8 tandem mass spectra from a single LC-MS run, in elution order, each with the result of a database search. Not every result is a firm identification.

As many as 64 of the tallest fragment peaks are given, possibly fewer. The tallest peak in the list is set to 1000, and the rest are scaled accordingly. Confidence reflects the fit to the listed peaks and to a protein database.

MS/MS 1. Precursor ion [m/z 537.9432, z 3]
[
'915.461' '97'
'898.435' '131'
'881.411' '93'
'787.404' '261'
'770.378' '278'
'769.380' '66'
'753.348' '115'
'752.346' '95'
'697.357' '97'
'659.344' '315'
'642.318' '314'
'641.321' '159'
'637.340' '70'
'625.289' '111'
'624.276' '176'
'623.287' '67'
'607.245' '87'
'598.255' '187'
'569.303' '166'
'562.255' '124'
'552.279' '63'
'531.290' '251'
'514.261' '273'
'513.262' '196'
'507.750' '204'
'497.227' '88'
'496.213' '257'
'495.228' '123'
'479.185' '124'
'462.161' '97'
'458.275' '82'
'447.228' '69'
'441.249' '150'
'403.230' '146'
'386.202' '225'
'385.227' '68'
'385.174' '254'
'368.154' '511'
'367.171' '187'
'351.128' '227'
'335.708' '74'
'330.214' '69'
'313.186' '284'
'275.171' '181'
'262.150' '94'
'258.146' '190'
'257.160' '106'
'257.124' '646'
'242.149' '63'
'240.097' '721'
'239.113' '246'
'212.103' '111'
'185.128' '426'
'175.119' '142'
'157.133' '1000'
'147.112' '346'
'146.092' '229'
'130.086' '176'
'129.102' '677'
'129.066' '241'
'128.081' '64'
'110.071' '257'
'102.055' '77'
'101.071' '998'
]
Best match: ALQQQQQQQQQQK
Estimated probability: 99%
Calculated mass: 1610.8125 Da
Error: -2.9 ppm
Cleavages seen: 11 of 12
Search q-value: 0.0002
Source protein: GRB10-interacting GYF protein 2 (Gigyf2, Q6Y7W8)
Taxon: Mus musculus
Fragment matches: Imm-Q (101.071), y1-H2O (129.102), y1-NH3 (130.086), y1 (147.112), a2 (157.133), b2 (185.128), y2-H2O (257.160), y2-NH3 (258.146), y2 (275.171), b3 (313.186), y3-NH3 (386.202), y3 (403.230), b4 (441.249), y4-NH3 (514.261), y4 (531.290), b5-NH3 (552.279), b5 (569.303), y5-NH3 (642.318), y5 (659.344), b6 (697.357), y6-NH3 (770.378), y6 (787.404), y7-NH3 (898.435), y7 (915.461)

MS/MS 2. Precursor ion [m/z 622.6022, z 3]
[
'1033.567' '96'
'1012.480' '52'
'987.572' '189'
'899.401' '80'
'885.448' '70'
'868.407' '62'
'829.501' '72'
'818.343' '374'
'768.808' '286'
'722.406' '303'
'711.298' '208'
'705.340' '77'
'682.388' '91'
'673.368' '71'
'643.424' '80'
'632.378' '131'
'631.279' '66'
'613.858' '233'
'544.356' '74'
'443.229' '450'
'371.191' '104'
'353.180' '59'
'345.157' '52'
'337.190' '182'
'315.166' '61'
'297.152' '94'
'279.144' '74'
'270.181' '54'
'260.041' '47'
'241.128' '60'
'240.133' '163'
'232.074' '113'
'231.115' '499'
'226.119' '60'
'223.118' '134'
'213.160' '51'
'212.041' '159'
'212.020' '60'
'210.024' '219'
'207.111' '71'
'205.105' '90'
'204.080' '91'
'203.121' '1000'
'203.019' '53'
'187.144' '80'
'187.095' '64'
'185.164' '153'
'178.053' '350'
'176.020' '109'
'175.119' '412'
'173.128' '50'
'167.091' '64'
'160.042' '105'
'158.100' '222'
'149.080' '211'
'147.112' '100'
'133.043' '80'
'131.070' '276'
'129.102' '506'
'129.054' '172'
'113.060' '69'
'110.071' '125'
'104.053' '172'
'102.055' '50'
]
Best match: MVVDC[Carbamidomethyl]C[Carbamidomethyl]TDPDGRAVDR
Estimated probability: 90%
Calculated mass: 1864.7866 Da
Error: -1.0 ppm
Cleavages seen: 7 of 15
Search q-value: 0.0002
Source protein: 85/88 kDa calcium-independent phospholipase A2 (Pla2g6, P97819)
Taxon: Mus musculus
Fragment matches: Imm-M (104.053), Imm-C(cam) (133.043), y1 (175.119), a2 (203.121), b2 (231.115), y6(2+) (337.190), y8(2+) (443.229), y11(2+) (631.279), y6 (673.368), y12(2+) (711.298), y13(2+) (768.808), y14(2+) (818.343), y8 (885.448)

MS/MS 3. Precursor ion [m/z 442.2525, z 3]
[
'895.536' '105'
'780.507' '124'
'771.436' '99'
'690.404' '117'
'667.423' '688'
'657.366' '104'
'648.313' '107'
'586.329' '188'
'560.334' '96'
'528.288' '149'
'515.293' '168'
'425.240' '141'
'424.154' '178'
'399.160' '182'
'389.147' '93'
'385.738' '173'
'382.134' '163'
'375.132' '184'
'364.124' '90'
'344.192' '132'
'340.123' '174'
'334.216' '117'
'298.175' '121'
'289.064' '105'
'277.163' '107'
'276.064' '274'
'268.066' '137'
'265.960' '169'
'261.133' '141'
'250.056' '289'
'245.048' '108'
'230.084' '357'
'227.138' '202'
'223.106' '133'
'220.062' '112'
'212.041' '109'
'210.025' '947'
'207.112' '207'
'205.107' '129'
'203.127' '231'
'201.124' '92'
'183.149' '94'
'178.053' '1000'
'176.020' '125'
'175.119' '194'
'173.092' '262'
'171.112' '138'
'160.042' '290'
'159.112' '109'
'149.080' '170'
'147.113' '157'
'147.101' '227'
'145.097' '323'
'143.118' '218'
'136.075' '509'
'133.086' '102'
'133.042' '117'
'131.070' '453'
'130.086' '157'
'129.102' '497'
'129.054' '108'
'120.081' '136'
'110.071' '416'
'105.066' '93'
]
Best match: VAVC[Carbamidomethyl]DIPPRGLK
Estimated probability: 90%
Calculated mass: 1323.7333 Da
Error: +1.8 ppm
Cleavages seen: 7 of 11
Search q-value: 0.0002
Fragment matches: y1-H2O (129.102), y1-NH3 (130.086), Imm-C(cam) (133.042), a2 (143.118), y1 (147.113), y3(2+) (159.112), b2 (171.112), y6(2+) (334.216), y9(2+) (528.288), y6 (667.423), y7 (780.507), y8 (895.536)

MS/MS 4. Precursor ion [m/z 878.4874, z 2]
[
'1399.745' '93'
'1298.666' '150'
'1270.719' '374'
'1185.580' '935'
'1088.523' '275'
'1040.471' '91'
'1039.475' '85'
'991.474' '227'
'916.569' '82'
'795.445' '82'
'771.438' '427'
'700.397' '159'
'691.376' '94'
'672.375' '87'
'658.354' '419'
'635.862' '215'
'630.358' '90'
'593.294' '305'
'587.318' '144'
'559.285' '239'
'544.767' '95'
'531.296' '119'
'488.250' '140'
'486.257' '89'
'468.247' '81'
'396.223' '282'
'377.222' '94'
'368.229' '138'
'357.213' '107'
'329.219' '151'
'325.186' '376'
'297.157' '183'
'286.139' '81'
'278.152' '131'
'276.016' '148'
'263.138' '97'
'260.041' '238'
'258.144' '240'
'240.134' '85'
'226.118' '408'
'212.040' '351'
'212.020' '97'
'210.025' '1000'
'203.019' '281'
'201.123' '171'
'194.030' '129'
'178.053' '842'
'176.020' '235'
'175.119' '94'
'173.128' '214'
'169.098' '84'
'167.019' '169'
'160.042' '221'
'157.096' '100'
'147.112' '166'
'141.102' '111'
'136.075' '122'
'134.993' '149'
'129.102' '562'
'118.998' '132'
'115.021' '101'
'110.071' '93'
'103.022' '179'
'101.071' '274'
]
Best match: TVGVEPAADGKGVVVVMK
Estimated probability: 90%
Calculated mass: 1754.9601 Da
Error: +0.1 ppm
Cleavages seen: 8 of 17
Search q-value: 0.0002
Source protein: Large ribosomal subunit protein eL28 (Rpl28, P41105)
Taxon: Mus musculus
Fragment matches: y1-H2O (129.102), y1 (147.112), a2 (173.128), b2 (201.123), b3-H2O (240.134), b3 (258.144), y2 (278.152), a4 (329.219), b4 (357.213), y3 (377.222), b5-H2O (468.247), b5 (486.257), y13(2+) (635.862), y14-H2O(2+) (691.376), y9 (916.569), y13 (1270.719), y14 (1399.745)

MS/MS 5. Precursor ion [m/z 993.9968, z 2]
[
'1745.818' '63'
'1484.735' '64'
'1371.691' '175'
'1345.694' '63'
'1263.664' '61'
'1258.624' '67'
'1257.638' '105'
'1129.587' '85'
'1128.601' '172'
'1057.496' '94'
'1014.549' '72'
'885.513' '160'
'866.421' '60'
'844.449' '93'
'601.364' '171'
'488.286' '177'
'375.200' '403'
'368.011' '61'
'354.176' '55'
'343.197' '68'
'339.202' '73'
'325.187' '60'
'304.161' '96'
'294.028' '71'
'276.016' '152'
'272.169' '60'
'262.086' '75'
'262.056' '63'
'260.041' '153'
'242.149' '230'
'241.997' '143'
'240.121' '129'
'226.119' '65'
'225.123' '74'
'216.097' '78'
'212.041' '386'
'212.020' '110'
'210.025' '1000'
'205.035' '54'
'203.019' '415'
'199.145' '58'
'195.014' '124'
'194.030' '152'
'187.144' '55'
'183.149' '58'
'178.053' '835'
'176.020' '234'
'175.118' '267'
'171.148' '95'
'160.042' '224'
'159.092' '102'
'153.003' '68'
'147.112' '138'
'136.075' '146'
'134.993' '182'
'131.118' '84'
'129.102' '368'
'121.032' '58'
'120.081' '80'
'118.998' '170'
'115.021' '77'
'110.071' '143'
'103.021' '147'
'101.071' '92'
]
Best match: IQTC[Carbamidomethyl]LNENEGNILIAER
Estimated probability: 99%
Calculated mass: 1985.9840 Da
Error: -2.5 ppm
Cleavages seen: 12 of 16
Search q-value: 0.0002
Source protein: Serine/threonine-protein kinase 31 (Stk31, Q99MW1)
Taxon: Mus musculus
Fragment matches: Imm-Q (101.071), y1 (175.118), b2-NH3 (225.123), b2 (242.149), y2 (304.161), b3-H2O (325.187), b3 (343.197), y3 (375.200), y4 (488.286), y5 (601.364), y8 (885.513), y9 (1014.549), y10 (1128.601), y11 (1257.638), y12 (1371.691)

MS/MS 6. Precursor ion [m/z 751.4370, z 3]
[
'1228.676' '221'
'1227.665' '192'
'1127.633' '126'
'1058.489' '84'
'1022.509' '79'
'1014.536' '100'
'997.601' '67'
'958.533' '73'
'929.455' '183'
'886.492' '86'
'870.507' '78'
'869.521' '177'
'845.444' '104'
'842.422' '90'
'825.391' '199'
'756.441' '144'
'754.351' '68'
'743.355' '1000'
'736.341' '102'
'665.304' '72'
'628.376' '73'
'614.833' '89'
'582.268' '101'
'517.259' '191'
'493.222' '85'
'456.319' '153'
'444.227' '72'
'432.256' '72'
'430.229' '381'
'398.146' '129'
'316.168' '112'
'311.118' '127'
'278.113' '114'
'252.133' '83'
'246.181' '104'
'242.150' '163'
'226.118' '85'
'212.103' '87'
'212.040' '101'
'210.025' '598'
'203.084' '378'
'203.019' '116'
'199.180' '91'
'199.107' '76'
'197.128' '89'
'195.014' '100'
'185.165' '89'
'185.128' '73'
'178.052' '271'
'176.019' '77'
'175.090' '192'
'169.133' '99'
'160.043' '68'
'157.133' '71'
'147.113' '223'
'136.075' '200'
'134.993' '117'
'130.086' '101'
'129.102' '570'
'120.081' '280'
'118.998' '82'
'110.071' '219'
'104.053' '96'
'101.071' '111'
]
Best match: RTTVVAQLKQLQAETEPIVK
Estimated probability: 90%
Calculated mass: 2251.2900 Da
Error: -0.4 ppm
Cleavages seen: 10 of 19
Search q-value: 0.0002
Source protein: Eukaryotic translation initiation factor 3 subunit E (Eif3e, P60229)
Taxon: Mus musculus
Fragment matches: Imm-Q (101.071), y1-H2O (129.102), y1-NH3 (130.086), y1 (147.113), y2 (246.181), y4 (456.319), b6 (628.376), b7 (756.441), b8 (869.521), y8 (886.492), b9 (997.601), y9 (1014.536), y10 (1127.633)

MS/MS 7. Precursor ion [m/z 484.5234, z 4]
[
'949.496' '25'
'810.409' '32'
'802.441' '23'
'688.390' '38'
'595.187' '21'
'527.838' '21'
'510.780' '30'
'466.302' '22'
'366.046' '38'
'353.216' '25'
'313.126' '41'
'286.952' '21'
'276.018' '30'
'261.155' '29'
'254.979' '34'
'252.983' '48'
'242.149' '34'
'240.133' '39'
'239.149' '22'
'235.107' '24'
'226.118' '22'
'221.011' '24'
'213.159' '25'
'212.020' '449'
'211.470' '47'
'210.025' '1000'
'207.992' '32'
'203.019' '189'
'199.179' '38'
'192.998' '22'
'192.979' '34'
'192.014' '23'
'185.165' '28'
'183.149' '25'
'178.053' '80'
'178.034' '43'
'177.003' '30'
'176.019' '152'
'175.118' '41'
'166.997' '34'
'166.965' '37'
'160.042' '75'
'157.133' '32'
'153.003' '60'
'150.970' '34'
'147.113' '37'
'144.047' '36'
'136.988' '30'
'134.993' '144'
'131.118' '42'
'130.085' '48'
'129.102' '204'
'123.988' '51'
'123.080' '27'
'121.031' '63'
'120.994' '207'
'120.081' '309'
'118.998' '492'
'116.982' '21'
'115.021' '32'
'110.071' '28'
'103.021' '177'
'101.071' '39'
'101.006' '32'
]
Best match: IQKLLQDFFNGKELNK
Estimated probability: 90%
Calculated mass: 1934.0625 Da
Error: +1.0 ppm
Cleavages seen: 6 of 15
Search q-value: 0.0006
Fragment matches: Imm-Q (101.071), Imm-F (120.081), y1-H2O (129.102), y1-NH3 (130.085), y1 (147.113), b2 (242.149), y2 (261.155), b3-NH3 (353.216), b4-NH3 (466.302), y6 (688.390), y7 (802.441), y8 (949.496)

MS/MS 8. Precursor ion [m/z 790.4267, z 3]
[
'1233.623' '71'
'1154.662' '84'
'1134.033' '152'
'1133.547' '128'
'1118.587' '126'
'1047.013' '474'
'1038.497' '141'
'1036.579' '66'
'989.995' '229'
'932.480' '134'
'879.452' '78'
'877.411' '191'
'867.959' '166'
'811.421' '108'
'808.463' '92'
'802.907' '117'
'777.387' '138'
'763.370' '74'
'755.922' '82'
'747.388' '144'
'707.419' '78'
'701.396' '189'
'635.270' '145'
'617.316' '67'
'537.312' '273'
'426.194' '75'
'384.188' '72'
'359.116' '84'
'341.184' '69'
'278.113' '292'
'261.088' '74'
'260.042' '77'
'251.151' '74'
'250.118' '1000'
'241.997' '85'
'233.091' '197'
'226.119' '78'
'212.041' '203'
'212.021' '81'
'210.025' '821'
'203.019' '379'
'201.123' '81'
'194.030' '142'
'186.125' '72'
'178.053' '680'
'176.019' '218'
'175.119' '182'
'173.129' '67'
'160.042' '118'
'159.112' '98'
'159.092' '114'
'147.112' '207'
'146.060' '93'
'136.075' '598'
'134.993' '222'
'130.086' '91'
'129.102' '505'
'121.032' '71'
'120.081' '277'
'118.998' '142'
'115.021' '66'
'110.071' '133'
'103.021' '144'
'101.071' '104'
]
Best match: AMTKDNNLLGKFDLTGIPPAPR
Estimated probability: 60%
Fragment matches: Imm-F (120.081), y1 (175.119), y5 (537.312), y7 (707.419), y8 (808.463), y10 (1036.579)
Further peaks fit a co-eluting peptide: NYNDELQFLDKINKNC[Carbamidomethyl]WR [z=3] - b2 (278.113), y4 (635.270), y5 (763.370), y6 (877.411), y8 (1118.587)

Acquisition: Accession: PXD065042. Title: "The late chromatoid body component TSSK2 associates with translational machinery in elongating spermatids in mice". The analysed material came from Mus musculus. The study asks what the late chromatoid body does in elongating mouse spermatids, by identifying proteins that interact with its marker kinase TSSK2. TSSK2 complexes were immunoprecipitated from adult mouse testis lysate in two replicates and compared with a control mouse IgG immunoprecipitation by LC-MS/MS. Sample details: strain: C57BL/6; material: testis lysate; treatment: anti-TSSK2 immunoprecipitation; extract: co-immunoprecipitation on Protein G beads. Protein digestion was performed with trypsin. Instrument: Q Exactive HF (fragmentation by HCD).